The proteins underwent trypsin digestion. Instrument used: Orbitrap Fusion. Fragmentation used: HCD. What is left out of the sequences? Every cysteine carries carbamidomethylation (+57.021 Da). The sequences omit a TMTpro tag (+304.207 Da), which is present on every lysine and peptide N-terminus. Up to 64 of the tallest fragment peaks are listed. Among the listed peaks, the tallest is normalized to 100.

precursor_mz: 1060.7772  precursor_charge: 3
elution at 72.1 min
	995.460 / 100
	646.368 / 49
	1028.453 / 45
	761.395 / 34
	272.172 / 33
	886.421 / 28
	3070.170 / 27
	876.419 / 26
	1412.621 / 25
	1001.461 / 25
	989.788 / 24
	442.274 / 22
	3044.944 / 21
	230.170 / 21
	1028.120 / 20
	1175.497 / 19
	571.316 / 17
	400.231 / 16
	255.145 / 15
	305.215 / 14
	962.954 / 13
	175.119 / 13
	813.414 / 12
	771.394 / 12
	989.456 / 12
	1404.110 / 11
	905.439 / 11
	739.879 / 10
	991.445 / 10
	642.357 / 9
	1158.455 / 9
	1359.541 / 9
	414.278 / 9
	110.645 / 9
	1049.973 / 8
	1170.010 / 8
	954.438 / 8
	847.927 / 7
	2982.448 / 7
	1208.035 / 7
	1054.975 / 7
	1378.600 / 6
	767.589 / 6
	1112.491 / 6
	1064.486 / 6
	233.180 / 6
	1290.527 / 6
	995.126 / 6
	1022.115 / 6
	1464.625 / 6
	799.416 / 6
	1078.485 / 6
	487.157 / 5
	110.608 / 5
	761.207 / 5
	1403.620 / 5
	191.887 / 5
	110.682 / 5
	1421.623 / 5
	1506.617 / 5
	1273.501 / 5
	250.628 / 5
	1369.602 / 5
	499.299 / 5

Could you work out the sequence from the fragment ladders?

The precursor ion at m/z 1060.7772 carries charge 3+, so its neutral mass is 3179.310 Da.

With water plus a proton (19.018) as the starting point, the y ladder from the C-terminus reads:
y1 175.119: +156.101 = R
y2 272.172: +97.053 = P
y3 400.231: +128.059 = Q
y4 499.299: +99.068 = V
y5 646.368: +147.069 = F
y6 761.395: +115.027 = D
y7 876.419: +115.024 = D
y8 991.445: +115.026 = D
y9 1158.455: +167.010 = S(+79.97)
The gap from the last y ion to the whole peptide (MH+) is 2021.86, which corresponds to a gap that this step does not resolve

Beginning at a proton (1.007), read the b ions from the N-terminus:
b1 442.274: +441.267 = H with the terminal +304.21
b2 571.316: +129.042 = E
b3 642.357: +71.041 = A
b4 771.394: +129.037 = E
b5 886.421: +115.027 = D

Across the two ladders, b 886.421 to the complement of y 1158.455: 1136.45 = a gap that this step does not resolve

These singly charged ions give only part of the sequence: HEAED{1136.45}S(ph)DDDFVQPR.

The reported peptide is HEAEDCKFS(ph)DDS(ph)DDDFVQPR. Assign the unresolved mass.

1136.45 Da is C(cam)K(tmtpro)FS(ph)DD, whose residues add up to 1136.453.
The peptide's calculated mass is 3179.308 Da.

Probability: 0.99
Peak annotations: 646.368 y5+; 1028.453 precursor-H3PO4+++ isotope; 761.395 y6+; 272.172 y2+; 886.421 b5+; 876.419 y7+; 442.274 b1+; 1028.120 precursor-H3PO4+++; 1175.497 y10-H3PO4+; 571.316 b2+; 400.231 y3+; 255.145 y2-NH3+; 305.215 whole tag; 962.954 b11-H3PO4++; 175.119 y1+; 813.414 b8++; 771.394 b4+; 905.439 b10-H3PO4++; 739.879 b7++; 991.445 y8+; 642.357 b3+; 1158.455 y9+; 414.278 a1+; 847.927 b9-H3PO4++; 1290.527 y11-H3PO4+; 499.299 y4+